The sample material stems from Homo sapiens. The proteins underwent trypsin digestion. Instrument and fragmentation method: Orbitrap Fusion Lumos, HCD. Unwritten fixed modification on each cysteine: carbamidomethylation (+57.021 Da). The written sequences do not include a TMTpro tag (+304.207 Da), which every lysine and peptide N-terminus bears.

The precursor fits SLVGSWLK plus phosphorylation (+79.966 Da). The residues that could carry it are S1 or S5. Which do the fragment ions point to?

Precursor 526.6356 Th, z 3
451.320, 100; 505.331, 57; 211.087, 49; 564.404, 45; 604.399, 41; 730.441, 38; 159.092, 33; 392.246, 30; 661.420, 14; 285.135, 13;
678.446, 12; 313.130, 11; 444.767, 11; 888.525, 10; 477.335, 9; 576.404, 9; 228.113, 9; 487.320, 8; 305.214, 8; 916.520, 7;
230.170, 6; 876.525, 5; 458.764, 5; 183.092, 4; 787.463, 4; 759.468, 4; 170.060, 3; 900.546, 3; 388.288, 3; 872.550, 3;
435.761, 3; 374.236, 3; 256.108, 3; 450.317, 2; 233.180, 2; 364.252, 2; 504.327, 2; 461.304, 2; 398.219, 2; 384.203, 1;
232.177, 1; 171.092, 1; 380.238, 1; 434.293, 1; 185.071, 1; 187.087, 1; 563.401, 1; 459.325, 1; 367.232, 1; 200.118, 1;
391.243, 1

SLVGS[Phospho]WLK, modified at S5. The fragment evidence, b1 at 392.246, b2 at 505.331 and b3 at 604.399, agrees with S5 but not with S1.

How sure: 0.99
Fragment assignments:
y1: 451.32
b2: 505.33
y2: 564.40
b3: 604.40
b5-H3PO4: 730.44
immonium W: 159.09
b1: 392.25
b4: 661.42
a2: 477.34
a3: 576.40
b2-H2O: 487.32
tag ion: 305.21
b6-H3PO4: 916.52
y5-H3PO4: 876.53
a1: 364.25
y1-NH3: 434.29
y3-NH3^2+: 367.23